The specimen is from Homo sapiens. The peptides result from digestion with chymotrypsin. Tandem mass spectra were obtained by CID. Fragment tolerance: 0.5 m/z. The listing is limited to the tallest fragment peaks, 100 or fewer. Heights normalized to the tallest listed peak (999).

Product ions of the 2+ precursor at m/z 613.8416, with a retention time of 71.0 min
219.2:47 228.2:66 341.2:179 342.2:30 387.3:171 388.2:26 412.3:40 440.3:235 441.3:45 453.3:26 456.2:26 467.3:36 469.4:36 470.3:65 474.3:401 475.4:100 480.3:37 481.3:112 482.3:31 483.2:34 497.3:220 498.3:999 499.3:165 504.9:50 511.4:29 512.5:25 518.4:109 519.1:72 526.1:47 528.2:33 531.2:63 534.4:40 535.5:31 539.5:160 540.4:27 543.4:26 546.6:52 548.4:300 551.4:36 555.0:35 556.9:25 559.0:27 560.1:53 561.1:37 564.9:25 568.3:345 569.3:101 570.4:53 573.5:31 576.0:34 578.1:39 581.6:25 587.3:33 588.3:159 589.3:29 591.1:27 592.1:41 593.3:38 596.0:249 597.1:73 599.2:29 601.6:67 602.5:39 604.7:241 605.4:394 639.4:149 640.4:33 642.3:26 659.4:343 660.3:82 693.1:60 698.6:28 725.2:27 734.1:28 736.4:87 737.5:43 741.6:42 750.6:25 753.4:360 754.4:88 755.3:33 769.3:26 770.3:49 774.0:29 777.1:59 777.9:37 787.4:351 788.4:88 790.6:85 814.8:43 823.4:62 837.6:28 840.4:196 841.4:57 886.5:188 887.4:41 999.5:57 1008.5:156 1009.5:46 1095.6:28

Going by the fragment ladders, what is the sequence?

Precursor m/z 613.8416 at 2+ works out to 1225.669 Da neutral mass.

y series | from C-terminus | start H2O + H+ (19.018):
y2 219.2: +200.2 = maybe A + E, or L/I + S, or T + V; order not shown
y4 387.3: +168.1 = maybe A + P; order not shown
y5 474.3: +87.0 = S
y6 588.3: +114.0 = N
y7 659.4: +71.1 = A
y8 787.4: +128.0 = K/Q
y9 886.5: +99.1 = V
y10 999.5: +113.0 = L/I
Mass difference, last y ion to MH+: 227.2 = maybe A + R, or K/Q + V, or L/I + N; order not shown

b series, N-terminal end first, starting from the mass of a proton (1.007):
b2 228.2: +227.2 = maybe A + R, or K/Q + V, or L/I + N; order not shown
b3 341.2: +113.0 = L/I
b4 440.3: +99.1 = V
b5 568.3: +128.0 = K/Q
b6 639.4: +71.1 = A
b7 753.4: +114.0 = N
b8 840.4: +87.0 = S
b10 1008.5: +168.1 = maybe A + P; order not shown
b11 1095.6: +87.1 = S
The last b ion falls 113.1 short of MH+ minus water, which corresponds to L/I

Reading, N- to C-terminus: <gap 227.2>LV(K/Q)ANS<gap 168.1>SL (unresolved stretches are given as masses). L = Leu or Ile.

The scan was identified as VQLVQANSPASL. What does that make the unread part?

- VQ: calculated 227.127, observed 227.2
- PA: calculated 168.090, observed 168.1
Total: 1225.667 Da calculated, 1225.669 Da from the precursor.

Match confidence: firm, 99%
Interpreted peaks: y2+ at 219.2; b2+ at 228.2; b3+ at 341.2; y4+ at 387.3; y4+ iso1 at 388.2; a4+ at 412.3; b4+ at 440.3; b4+ iso1 at 441.3; y5-H2O+ at 456.2; y5+ at 474.3; y5+ iso1 at 475.4; b5-NH3+ at 551.4; b5+ at 568.3; b5+ iso1 at 569.3; y6+ at 588.3; y6+ iso1 at 589.3; parent-H2O++ at 604.7; b6+ at 639.4; b6+ iso1 at 640.4; y7-NH3+ at 642.3; y7+ at 659.4; y7+ iso1 at 660.3; b7-NH3+ at 736.4; b7-NH3+ iso1 at 737.5; b7+ at 753.4; b7+ iso1 at 754.4; y8-H2O+ at 769.3; y8-NH3+ at 770.3; y8+ at 787.4; y8+ iso1 at 788.4; b8+ at 840.4; b8+ iso1 at 841.4; y9+ at 886.5; y9+ iso1 at 887.4; y10+ at 999.5; b10+ at 1008.5; b10+ iso1 at 1009.5; b11+ at 1095.6